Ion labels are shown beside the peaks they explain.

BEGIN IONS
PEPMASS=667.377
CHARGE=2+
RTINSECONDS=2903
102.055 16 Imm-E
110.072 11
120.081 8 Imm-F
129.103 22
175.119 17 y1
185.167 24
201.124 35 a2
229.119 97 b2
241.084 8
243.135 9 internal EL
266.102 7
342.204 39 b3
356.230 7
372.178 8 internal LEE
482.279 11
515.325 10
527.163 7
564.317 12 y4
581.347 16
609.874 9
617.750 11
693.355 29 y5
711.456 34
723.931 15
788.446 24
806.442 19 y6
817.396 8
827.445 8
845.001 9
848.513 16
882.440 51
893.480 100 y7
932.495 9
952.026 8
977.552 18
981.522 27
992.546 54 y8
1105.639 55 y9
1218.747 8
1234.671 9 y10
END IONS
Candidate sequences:
* VELVSLEELFR: 99%
Share of listed intensity explained: 57%
Source protein: D-3-phosphoglycerate dehydrogenase (SAMN02745219_03140, A0A1M6LFM6)
Residues: 184-194
Precursor neutral mass: 1332.739 Da
Specificity: one end was not made by the enzyme
Order not shown by the fragments: E8-F10

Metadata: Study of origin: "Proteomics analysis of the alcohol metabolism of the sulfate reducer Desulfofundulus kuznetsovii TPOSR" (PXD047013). This sample is of Desulfofundulus sp. TPOSR origin. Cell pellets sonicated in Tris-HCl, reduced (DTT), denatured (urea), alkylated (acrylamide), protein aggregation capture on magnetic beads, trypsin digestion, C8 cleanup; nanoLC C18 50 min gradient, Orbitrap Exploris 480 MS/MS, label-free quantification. Sample details: strain: TPOSR (DSM 110707); genome: GCF_011393055.1; material: cells; treatment: lactate (20 mM) as electron donor; time: mid-exponential phase. Enzyme: trypsin. Tandem mass spectra were obtained on Orbitrap Exploris 480 by means of HCD fragmentation.